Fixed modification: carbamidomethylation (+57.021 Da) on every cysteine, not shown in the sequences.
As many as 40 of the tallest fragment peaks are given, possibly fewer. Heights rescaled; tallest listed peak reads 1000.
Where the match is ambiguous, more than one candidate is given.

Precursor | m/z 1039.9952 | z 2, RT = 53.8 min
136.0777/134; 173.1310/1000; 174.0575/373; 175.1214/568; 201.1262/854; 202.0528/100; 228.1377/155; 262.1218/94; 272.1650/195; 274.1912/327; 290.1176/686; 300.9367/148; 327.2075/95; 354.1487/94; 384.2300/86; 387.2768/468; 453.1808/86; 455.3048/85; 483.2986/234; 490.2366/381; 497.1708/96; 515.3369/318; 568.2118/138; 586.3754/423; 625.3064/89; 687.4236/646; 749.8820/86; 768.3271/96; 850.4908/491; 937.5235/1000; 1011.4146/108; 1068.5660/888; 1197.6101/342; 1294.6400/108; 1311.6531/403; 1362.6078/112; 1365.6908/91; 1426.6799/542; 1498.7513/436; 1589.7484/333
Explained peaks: {"136.0777": "imm. Y", "173.1310": "a2+", "175.1214": "y1+", "201.1262": "b2+", "262.1218": "int(AW[Dioxidation]-CO)", "272.1650": "b3+", "274.1912": "y2+", "290.1176": "int(AW[Dioxidation])", "387.2768": "y3+", "453.1808": "int(AW[Dioxidation]Y)", "490.2366": "b4+", "497.1708": "int(W[Dioxidation]YD)", "515.3369": "y4+", "568.2118": "int(AW[Dioxidation]YD)", "586.3754": "y5+", "687.4236": "y6+", "768.3271": "b6+", "850.4908": "y7+", "937.5235": "y8+", "1011.4146": "b8+", "1068.5660": "y9+", "1197.6101": "y10+", "1311.6531": "y11+", "1426.6799": "y12+", "1589.7484": "y13+"}
ID: TVAW[Dioxidation]YDNEMSYTAQLVR
Confidence in the match: 90%
Mass error: +16.5 ppm
Explained intensity: 82%
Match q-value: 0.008
Residues the ladder does not order: T1-V2

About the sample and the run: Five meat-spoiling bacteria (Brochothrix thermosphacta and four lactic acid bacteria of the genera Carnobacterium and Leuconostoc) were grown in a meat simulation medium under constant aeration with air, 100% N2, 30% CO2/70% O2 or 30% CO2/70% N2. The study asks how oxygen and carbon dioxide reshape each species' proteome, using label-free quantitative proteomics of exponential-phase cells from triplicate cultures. Experimental condition: material: bacterial cells; medium: meat simulation medium; time: exponential growth phase. Proteolytic enzyme: trypsin. The mass spectrometer used was Q Exactive HF-X, with HCD as the fragmentation method.